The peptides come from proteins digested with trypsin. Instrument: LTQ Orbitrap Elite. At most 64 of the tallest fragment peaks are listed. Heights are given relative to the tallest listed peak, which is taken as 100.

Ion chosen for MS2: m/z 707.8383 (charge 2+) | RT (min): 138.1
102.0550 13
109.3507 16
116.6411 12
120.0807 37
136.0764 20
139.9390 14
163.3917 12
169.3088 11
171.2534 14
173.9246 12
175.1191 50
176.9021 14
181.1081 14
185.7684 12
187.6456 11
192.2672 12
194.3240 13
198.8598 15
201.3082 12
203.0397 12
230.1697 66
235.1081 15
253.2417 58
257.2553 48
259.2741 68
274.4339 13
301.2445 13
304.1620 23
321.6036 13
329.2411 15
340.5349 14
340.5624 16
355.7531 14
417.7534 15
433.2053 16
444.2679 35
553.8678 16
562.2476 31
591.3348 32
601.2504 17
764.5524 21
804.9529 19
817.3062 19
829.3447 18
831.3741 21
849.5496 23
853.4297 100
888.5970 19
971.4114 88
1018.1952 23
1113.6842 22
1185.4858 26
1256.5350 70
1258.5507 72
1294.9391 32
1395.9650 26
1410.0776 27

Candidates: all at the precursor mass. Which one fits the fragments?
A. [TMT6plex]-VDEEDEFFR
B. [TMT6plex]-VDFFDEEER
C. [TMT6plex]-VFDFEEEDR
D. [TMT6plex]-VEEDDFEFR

Best fit: B
For the b and y ions, the match counts are 4 for A, 9 for B, 3 for C and 2 for D.

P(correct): 0.99
Explained peaks:
175.1191: y(1)
304.1620: y(2)
433.2053: y(3)
562.2476: y(4)
971.4114: y(7)
329.2411: b(1)
444.2679: b(2)
591.3348: b(3)
853.4297: b(5)
301.2445: a(1)
102.0550: immonium E
120.0807: immonium F
230.1697: tag ion